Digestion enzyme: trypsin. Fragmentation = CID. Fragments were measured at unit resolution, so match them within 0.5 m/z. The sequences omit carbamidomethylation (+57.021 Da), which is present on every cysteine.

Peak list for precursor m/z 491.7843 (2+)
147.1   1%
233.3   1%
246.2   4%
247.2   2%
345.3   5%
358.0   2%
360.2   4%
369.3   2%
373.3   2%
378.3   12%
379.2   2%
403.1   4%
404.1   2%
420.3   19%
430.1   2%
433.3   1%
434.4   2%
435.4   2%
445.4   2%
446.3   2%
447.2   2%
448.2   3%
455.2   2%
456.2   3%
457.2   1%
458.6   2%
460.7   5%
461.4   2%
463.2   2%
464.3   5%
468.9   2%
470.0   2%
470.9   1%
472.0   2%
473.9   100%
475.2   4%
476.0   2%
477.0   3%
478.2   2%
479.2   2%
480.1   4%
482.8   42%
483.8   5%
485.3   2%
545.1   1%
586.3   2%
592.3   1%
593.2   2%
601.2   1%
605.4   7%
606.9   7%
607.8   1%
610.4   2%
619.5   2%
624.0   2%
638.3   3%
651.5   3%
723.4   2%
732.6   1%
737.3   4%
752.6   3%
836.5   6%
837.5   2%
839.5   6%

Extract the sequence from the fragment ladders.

Precursor m/z 491.7843 at 2+ works out to 981.554 Da neutral mass.

y ions: C-terminus first, starting mass water plus a proton (19.018):
y2 246.2: +227.2 = possibly A + R, or K/Q + V, or L/I + N
y3 345.3: +99.1 = V
y5 605.4: +260.1 = possibly E + M, or F + L/I, or L/I + M(+15.99), or P + Y
y6 752.6: +147.2 = F
y7 839.5: +86.9 = S
Subtracting the last y ion from MH+: 143.1 = an unresolved gap

Take a proton (1.007) as the start and read the b series from the N-terminus:
b? 378.3: +377.3 = an unresolved gap
b? 638.3: +260.0 = possibly E + M, or F + L/I, or L/I + M(+15.99), or P + Y
b? 737.3: +99.0 = V
b? 836.5: +99.2 = V
Subtract the last b ion from the whole peptide (MH+, less water): 128.1 = K/Q

What the steps support is {143.1}SF{260.0}VV(K/Q); they leave the rest open.

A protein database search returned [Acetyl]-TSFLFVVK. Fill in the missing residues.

- [Acetyl]-T: calculated 143.058, observed 143.1
- LF: calculated 260.152, observed 260.0
The whole peptide comes to 981.554 Da, against 981.554 measured.

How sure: firm, 98%
Assigned peaks:
m/z 482.8: precursor-H2O++
m/z 420.3: y7++
m/z 378.3: b3
m/z 605.4: y5
m/z 839.5: y7
m/z 836.5: b7
m/z 345.3: y3
m/z 475.2: y4-NH3
m/z 246.2: y2
m/z 360.2: b3-H2O
m/z 737.3: b6
m/z 638.3: b5
m/z 752.6: y6
m/z 463.2: a4
m/z 837.5: b7 iso1
m/z 379.2: b3 iso1